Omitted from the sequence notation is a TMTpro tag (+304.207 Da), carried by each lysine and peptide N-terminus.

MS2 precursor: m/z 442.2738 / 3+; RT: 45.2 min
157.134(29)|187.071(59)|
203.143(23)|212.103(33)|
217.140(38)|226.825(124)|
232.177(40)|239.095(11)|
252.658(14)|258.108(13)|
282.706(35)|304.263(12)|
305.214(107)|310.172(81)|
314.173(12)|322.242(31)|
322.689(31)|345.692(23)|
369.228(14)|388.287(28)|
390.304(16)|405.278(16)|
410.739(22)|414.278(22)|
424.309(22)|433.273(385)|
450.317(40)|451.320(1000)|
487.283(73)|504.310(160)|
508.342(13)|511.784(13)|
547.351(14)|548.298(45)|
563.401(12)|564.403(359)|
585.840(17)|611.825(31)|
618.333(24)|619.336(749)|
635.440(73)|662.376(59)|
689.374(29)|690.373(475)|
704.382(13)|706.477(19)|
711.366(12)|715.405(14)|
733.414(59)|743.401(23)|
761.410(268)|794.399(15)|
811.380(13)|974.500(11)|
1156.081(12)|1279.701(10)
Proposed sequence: QADAALK (99%)
Mods: only the fixed ones
Intensity explained: 80%
Cleavages seen: 6 of 6
Measured neutral mass: 1323.800 Da
Order not fixed by the main ion series: none
Identified fragments:
187.071,AD internal
258.108,ADA internal
282.706,y2++
305.214,cleaved tag
405.278,a1
433.273,b1
451.320,y1
487.283,b2-NH3
504.310,b2
564.403,y2
619.336,b3
635.440,y3
662.376,a4
690.373,b4
706.477,y4
733.414,a5
743.401,b5-H2O
761.410,b5

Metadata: Proteins were subjected to digestion with trypsin. The peptides were measured on Orbitrap Fusion Lumos.